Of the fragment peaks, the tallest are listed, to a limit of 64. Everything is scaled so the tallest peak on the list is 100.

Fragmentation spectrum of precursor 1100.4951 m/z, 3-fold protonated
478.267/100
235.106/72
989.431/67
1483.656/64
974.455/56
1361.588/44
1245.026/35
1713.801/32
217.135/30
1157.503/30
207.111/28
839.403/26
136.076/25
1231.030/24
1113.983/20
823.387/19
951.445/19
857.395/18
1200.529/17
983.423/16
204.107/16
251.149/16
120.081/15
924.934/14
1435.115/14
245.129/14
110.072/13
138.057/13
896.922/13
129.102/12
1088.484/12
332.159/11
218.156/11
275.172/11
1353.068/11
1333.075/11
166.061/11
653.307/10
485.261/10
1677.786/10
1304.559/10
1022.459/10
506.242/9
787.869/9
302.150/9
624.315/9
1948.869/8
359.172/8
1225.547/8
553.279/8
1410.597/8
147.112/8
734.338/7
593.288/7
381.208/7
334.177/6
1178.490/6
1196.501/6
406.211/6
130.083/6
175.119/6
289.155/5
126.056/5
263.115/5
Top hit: YAVPFGGFFSC(mmts)QTGNPLGGQHHGTAEDPYAK [very strong, 99%]
Chemical formula: C148H207N39O44S2 | Precursor error: +1.0 ppm | Matched intensity: 67% | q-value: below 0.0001 | Organism: Gallus gallus
Explained peaks:
478.267/100 [y4]
235.106/72 [b2]
989.431/67 [y28³⁺]
1483.656/64 [y28²⁺]
974.455/56 [?]
1361.588/44 [y26²⁺]
1245.026/35 [b24-H2O²⁺]
1713.801/32 [?]
217.135/30 [?]
1157.503/30 [y22²⁺]
207.111/28 [a2]
839.403/26 [b8]
136.076/25 [Y immonium]
1231.030/24 [y23²⁺]
1113.983/20 [y21²⁺]
823.387/19 [?]
951.445/19 [y9]
857.395/18 [?]
1200.529/17 [?]
983.423/16 [?]
204.107/16 [?]
251.149/16 [?]
120.081/15 [F immonium]
924.934/14 [y18²⁺]
1435.115/14 [y27²⁺]
245.129/14 [int. PF]
110.072/13 [H immonium]
138.057/13 [?]
896.922/13 [?]
129.102/12 [y1-H2O]
1088.484/12 [y10]
332.159/11 [int. PYA]
218.156/11 [?]
275.172/11 [?]
1353.068/11 [y26-NH3²⁺]
1333.075/11 [y25²⁺]
166.061/11 [?]
653.307/10 [int. PFGGFF]
485.261/10 [?]
1677.786/10 [y16]
1304.559/10 [y24²⁺]
1022.459/10 [y29³⁺]
506.242/9 [?]
787.869/9 [?]
302.150/9 [int. PFG]
624.315/9 [?]
1948.869/8 [?]
359.172/8 [int. PFGG]
1225.547/8 [y11]
553.279/8 [?]
1410.597/8 [?]
147.112/8 [y1]
734.338/7 [y14²⁺]
593.288/7 [y5]
381.208/7 [y3]
334.177/6 [b3]
1178.490/6 [?]
1196.501/6 [?]
406.211/6 [?]
130.083/6 [?]
175.119/6 [?]
289.155/5 [?]
126.056/5 [?]
263.115/5 [?]

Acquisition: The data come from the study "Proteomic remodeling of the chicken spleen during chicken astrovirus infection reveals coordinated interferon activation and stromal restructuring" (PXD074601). Source species: Gallus gallus. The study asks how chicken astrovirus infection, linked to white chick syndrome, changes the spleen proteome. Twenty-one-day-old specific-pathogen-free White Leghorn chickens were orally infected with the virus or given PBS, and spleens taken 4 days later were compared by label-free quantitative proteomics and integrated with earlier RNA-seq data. The sample: strain: specific-pathogen-free White Leghorn; material: spleen; time: 4 days post-infection. Cleavage enzyme: trypsin. Source instrument: Q Exactive.